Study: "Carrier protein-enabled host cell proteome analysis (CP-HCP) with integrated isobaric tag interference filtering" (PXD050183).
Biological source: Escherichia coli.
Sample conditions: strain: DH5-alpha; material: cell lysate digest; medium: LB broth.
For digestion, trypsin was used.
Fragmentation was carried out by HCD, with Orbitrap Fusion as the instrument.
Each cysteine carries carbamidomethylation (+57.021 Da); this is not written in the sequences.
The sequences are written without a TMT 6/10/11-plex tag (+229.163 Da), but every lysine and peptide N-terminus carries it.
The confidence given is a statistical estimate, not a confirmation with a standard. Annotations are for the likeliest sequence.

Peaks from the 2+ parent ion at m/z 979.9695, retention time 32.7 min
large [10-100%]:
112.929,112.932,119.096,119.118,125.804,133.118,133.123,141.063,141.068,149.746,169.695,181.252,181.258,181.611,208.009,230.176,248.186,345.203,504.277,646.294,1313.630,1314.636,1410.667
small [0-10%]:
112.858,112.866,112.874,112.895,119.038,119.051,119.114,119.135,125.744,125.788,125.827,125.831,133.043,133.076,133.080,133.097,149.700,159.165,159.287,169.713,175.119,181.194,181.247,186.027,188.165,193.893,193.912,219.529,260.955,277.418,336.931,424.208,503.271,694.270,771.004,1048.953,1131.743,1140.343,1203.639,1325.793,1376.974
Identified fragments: 175.119 [y1]; 345.203 [b1]; 503.271 [a3]; 504.277 [y4]; 646.294 [b4]; 1313.630 [y11]; 1410.667 [y12-H2O]
Peptide: DGEDPGYTLYDLSER
Confidence in the match: 90%
Modified residues: only the fixed ones; Elemental formula: C82[13C]4H128N19[15N]O32; Monoisotopic mass: 1957.9108 Da; Error: +7.0 ppm; Backbone bonds with an ion: 4 of 14; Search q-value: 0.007; Protein match: Glutamate decarboxylase beta (gadB, P69911); Protein positions: 384-398; Species: Escherichia coli; Neutral mass: 1957.924 Da